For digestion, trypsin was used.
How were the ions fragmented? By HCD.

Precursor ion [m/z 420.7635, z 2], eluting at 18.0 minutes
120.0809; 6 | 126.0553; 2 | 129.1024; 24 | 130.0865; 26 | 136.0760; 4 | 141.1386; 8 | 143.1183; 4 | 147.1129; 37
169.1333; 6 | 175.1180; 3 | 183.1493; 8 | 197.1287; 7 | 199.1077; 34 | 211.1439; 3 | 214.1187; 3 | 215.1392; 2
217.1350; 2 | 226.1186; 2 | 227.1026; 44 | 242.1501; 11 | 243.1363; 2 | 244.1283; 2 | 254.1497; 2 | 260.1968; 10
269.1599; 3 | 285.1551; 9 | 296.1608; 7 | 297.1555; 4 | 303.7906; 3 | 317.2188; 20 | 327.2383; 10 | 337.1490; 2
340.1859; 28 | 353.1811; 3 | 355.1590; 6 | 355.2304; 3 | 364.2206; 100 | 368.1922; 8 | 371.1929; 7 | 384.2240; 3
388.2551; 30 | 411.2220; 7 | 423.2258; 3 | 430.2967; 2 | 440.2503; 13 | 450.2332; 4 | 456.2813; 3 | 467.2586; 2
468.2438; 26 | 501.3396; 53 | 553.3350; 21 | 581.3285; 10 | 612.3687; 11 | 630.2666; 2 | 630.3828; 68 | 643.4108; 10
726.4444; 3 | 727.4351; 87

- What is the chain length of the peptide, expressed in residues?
  A total of 8 residues.

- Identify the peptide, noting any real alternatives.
  IPELAGIK
Probability correct: 0.99

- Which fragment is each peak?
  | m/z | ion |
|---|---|
| 147.1129 | y1 |
| 260.1968 | y2 |
| 317.2188 | y3 |
| 388.2551 | y4 |
| 501.3396 | y5 |
| 630.3828 | y6 |
| 727.4351 | y7 |
| 364.2206 | y7 2+ |
| 211.1439 | b2 |
| 340.1859 | b3 |
| 581.3285 | b6 |
| 129.1024 | y1-H2O |
| 130.0865 | y1-NH3 |
| 612.3687 | y6-H2O |
| 183.1493 | a2 |
| 553.3350 | a6 |
| 199.1077 | internal PE-CO |
| 215.1392 | internal EL-CO |
| 227.1026 | internal PE |
| 242.1501 | internal LAG |
| 243.1363 | internal EL |
| 371.1929 | internal ELAG |
| 411.2220 | internal PELA |
| 468.2438 | internal PELAG |

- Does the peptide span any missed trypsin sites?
  No.

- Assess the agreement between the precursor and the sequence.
  We calculate m/z 420.7631, so the error is +0.9 ppm.

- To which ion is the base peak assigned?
  Ion: y7 2+. m/z: 364.2206. Corresponds to the last 7 residues (PELAGIK), charge 2+.

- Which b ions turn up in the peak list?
  b2, b3 and b6.